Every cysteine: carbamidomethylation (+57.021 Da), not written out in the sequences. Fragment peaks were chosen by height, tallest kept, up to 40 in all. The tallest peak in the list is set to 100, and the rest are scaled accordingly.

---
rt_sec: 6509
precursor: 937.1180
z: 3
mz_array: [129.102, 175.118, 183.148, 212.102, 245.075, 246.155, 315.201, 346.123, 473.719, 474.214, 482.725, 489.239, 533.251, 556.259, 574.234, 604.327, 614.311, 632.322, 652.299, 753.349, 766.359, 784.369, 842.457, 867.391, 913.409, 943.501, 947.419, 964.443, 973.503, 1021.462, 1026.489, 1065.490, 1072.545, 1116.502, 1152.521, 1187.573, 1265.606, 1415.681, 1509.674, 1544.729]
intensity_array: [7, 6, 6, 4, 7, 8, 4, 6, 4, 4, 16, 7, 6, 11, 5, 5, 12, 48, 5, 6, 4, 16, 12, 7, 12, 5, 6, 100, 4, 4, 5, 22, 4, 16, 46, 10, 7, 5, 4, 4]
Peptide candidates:
1. KETSSVPITEDLDELSTPNTYNEAR | 0.99
Modified residues: none | Chemical formula: C118H189N31O48 | Calculated mass: 2808.3301 Da | Error: +0.7 ppm | Share of listed intensity explained: 82% | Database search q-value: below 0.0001 | Observed mass: 2808.332 Da
Identified fragments:
175.118	y1 +R
246.155	y2 +A
489.239	y4 +NE
652.299	y5 +Y
753.349	y6 +T
867.391	y7 +N
964.443	y8 +P
482.725	y8++
1065.490	y9 +T
1152.521	y10 +S
1265.606	y11 +L
1509.674	y13 +DE
533.251	b5
632.322	b6 +V
842.457	b8 +PI
943.501	b9 +T
1072.545	b10 +E
1187.573	b11 +D
1415.681	b13 +LD
1544.729	b14 +E
947.419	y8-NH3
473.719	y8-H2O++
474.214	y8-NH3++
614.311	b6-H2O
604.327	a6
212.102	int(PN)
245.075	int(ED)
346.123	int(TED)
556.259	int(PITED)

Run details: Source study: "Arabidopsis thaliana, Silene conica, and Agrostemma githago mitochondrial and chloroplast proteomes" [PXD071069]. The sample: organism: Arabidopsis thaliana; strain: Col-0; material: purified chloroplasts from rosette leaves; time: about 9 weeks after sowing; medium: potting mix, short day (10 h light); extract: PreOmics iST lysis, S-trap tryptic digest. Enzyme used for proteolysis: trypsin. The mass spectrometer used was Q Exactive HF, with HCD as the fragmentation method.